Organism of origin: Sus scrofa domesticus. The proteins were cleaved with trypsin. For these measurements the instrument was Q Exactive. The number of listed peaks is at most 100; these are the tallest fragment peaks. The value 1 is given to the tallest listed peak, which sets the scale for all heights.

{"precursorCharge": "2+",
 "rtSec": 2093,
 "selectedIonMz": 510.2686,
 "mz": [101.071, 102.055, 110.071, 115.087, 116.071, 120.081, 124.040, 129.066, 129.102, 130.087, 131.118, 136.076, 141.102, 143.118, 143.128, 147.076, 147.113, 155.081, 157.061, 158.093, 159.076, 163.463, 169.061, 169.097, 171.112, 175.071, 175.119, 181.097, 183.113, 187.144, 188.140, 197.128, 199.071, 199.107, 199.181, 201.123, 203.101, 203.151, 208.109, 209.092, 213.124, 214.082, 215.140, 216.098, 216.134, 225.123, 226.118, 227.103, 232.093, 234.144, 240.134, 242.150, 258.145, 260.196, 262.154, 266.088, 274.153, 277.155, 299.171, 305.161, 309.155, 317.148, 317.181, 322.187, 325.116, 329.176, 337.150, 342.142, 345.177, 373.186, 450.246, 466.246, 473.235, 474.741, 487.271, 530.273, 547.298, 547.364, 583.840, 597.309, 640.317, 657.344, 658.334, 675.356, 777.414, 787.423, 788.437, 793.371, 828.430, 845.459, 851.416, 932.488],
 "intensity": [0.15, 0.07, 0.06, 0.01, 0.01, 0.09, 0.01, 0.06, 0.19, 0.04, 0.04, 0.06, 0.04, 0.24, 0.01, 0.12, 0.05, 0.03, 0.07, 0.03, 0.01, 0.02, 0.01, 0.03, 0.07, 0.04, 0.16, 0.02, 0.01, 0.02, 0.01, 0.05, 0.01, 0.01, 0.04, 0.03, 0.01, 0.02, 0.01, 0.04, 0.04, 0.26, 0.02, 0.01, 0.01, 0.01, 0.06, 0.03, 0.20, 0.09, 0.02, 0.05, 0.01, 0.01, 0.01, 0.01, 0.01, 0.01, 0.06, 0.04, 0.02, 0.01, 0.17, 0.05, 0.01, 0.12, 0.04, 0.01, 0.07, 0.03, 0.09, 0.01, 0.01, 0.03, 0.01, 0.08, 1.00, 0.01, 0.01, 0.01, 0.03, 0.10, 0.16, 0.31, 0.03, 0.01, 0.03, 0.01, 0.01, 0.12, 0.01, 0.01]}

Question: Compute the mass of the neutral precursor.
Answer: (m/z − 1.00728) × 2 = 1018.523 Da.

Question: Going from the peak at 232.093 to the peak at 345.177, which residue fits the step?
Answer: The gap amounts to 113.084; the matching residue is leucine or isoleucine (L/I) at residue mass 113.084.

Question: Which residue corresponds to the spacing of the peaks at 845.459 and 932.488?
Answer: Spacing 87.029 -> serine (S), residue mass 87.032.

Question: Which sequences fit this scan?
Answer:
- SSGIQPGAFR (confidence 99%)

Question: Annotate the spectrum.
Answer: 101.071 [imm. Q], 120.081 [imm. F], 129.066 [internal GA], 143.118 [internal GI-CO], 147.076 [a2], 155.081 [internal PG], 157.061 [b2-H2O], 158.093 [y1-NH3], 171.112 [internal GI], 175.071 [b2], 175.119 [y1], 214.082 [b3-H2O], 226.118 [internal QP], 232.093 [b3], 240.134 [internal SGI-H2O], 242.150 [internal IQ], 258.145 [internal SGI], 274.153 [y5 2+], 299.171 [internal GIQ], 305.161 [y2-NH3], 317.181 [a4], 322.187 [y2], 345.177 [b4], 373.186 [internal PGAF], 450.246 [y4], 473.235 [b5], 530.273 [y5-NH3], 547.298 [y5], 658.334 [y6-NH3], 675.356 [y6], 788.437 [y7], 828.430 [y8-NH3], 845.459 [y8], 932.488 [y9]

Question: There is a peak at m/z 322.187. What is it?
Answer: Ion: y2. m/z: 322.187. Corresponds to the last 2 residues (FR), charge 1+.

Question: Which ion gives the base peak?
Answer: At m/z 547.298 the ion is y5, which denotes the last 5 residues (PGAFR), charge 1+.